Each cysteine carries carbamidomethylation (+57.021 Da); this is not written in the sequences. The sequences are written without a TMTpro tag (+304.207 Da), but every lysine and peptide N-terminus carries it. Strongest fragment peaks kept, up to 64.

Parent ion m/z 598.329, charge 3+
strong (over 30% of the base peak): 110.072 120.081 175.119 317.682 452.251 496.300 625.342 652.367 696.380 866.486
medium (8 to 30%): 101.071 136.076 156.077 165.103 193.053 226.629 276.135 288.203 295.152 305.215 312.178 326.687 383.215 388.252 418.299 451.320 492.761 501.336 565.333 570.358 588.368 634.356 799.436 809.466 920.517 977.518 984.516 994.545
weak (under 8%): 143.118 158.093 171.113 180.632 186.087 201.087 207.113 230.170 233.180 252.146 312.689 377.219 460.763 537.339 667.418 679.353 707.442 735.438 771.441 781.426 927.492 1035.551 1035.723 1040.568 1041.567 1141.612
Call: M(ox)LSFQGLAELAHR
Est. probability: 99%
Formula: C73[13C]7H130N20[15N]2O22S
Calculated monoisotopic mass: 1791.9626 Da
Explained intensity: 75%
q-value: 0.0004
Protein's organism: Homo sapiens
Precursor neutral mass: 1791.965 Da
Interpreted peaks: 120.081 imm. F, 866.486 y8, 696.380 y6, 452.251 b1, 652.367 b3, 175.119 y1, 110.072 imm. H, 625.342 y5, 496.300 y4, 565.333 b2, 588.368 b3-CH4SO, 634.356 b3-H2O, 101.071 imm. Q, 383.215 y3, 984.516 b6, 994.545 y9, 799.436 b4, 809.466 y7, 977.518 y9-NH3, 305.215 tag ion, 312.178 y2, 295.152 y2-NH3, 501.336 b2-CH4SO, 920.517 b6-CH4SO, 276.135 internal FQ, 201.087 internal AE, 158.093 y1-NH3, 143.118 internal GL-CO, 1141.612 y10, 771.441 a4, 186.087 internal QG, 781.426 b4-H2O, 735.438 b4-CH4SO, 537.339 a2, 171.113 internal GL, 927.492 b5, 679.353 y6-NH3

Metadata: Sample species: Homo sapiens. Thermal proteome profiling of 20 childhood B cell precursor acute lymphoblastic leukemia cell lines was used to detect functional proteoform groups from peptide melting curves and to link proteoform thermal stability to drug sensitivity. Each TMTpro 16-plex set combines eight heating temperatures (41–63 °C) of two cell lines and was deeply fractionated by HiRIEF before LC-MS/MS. Experimental condition: material: cells; health: childhood B cell precursor acute lymphoblastic leukemia; extract: soluble protein after heat treatment; fraction: 55. Protease for the digest: trypsin. Which instrument and fragmentation? Q Exactive HF and HCD.